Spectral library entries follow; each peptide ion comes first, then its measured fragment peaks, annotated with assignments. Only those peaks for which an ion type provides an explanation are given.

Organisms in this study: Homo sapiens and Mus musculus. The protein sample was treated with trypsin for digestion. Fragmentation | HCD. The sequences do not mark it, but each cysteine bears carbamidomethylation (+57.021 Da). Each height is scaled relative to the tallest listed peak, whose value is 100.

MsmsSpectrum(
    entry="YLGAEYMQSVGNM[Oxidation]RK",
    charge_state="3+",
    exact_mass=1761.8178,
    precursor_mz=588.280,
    mz=np.array([129.066, 129.102, 130.087, 136.076, 147.113, 171.113, 173.093, 201.087, 242.149, 249.159, 258.109, 260.105, 265.119, 277.155, 293.113, 334.176, 364.149, 371.192, 421.170, 459.728, 468.236, 533.759, 552.211, 557.315, 564.296, 583.290, 604.288, 615.290, 621.313, 647.818, 656.380, 671.303, 679.811, 680.309, 697.324, 711.844, 715.332, 720.382, 734.839, 735.332, 743.412, 743.842, 768.389, 789.398, 790.391, 791.384, 800.385, 807.415, 871.473, 935.471, 1002.512, 1066.512, 1165.583, 1229.583]),
    ab=np.array([9, 9, 2, 100, 6, 2, 2, 1, 5, 56, 13, 2, 2, 10, 4, 4, 2, 2, 5, 2, 3, 6, 3, 7, 2, 4, 2, 8, 13, 3, 3, 2, 4, 5, 2, 19, 3, 7, 3, 3, 11, 41, 4, 2, 2, 2, 9, 18, 10, 15, 7, 12, 2, 3]),
    ion=["int. GA", "y1-18", "y1-17", "immonium Y", "y1", "int. LG", "int. AE-28", "int. AE", "int. LGA", "a2", "int. GAE", "int. MQ", "int. EY-28", "b2", "int. EY", "b3", "int. AEY", "int. LGAE", "int. GAEY", "y8-17^2+", "y8^2+", "y9^2+", "int. EYMQ", "y5-64", "y4", "y10-64^2+", "y5-17", "y10^2+", "y5", "y11-64^2+", "y6-64", "y11-17^2+", "y11^2+", "y11^2+ isotope", "b6", "y13-64^2+", "y12^2+", "y6", "y13-18^2+", "y13-17^2+", "y7-64", "y13^2+", "y14-64^2+", "y7-18", "y7-17", "y14-18^2+", "y14^2+", "y7", "y8-64", "y8", "y9-64", "y9", "y10-64", "y10"]
)
Confidence: very high